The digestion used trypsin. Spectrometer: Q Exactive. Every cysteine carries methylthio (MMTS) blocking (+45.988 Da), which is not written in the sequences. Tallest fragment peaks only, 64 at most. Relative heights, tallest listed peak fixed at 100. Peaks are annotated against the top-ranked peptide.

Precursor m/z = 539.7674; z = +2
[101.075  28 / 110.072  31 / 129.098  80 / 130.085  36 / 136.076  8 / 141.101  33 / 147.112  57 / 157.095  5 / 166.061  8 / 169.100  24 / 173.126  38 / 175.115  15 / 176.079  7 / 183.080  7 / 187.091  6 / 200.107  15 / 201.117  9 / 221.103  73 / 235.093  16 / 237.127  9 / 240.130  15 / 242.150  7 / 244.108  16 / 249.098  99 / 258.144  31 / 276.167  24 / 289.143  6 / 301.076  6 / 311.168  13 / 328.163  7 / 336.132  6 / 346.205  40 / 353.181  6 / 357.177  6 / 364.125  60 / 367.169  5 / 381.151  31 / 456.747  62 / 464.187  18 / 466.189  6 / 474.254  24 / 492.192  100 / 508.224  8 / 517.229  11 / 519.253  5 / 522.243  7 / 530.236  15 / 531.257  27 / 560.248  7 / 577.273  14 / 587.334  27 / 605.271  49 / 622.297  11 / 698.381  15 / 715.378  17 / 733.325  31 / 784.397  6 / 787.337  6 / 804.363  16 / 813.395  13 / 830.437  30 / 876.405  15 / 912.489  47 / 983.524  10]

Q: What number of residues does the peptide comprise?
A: It contains 9 residues.

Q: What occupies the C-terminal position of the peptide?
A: K, that is, lysine.

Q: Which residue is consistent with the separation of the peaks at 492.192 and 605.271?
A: The interval measures 113.079 and matches leucine or isoleucine (L/I), residue mass 113.084.

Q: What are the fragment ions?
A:
- 110.072: Imm-H
- 130.085: y1-17
- 147.112: y1
- 221.103: a2
- 242.150: QL internal
- 249.098: b2
- 258.144: y2-17
- 328.163: QAQ internal
- 336.132: a3
- 346.205: y3
- 357.177: DQL internal
- 364.125: b3
- 367.169: b6(2+)
- 381.151: HDQ internal
- 464.187: a4
- 492.192: b4
- 531.257: prec-17(2+)
- 577.273: a5
- 605.271: b5
- 698.381: y6-17
- 733.325: b6
- 787.337: b7-17
- 804.363: b7
- 830.437: y7

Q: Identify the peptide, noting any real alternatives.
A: (-17.03)-QHDQLQAQK, probability 0.99

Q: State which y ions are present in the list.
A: y1, y3 and y7.

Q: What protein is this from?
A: Nucleobindin 2 (NUCB2, A0A8V0ZSE1), residues 381 to 389.

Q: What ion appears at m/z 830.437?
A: The ion at m/z 830.437 is y7, corresponding to the last 7 residues (DQLQAQK), charge 1+.

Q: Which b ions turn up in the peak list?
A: b2, b3, b4, b5, b6 and b7.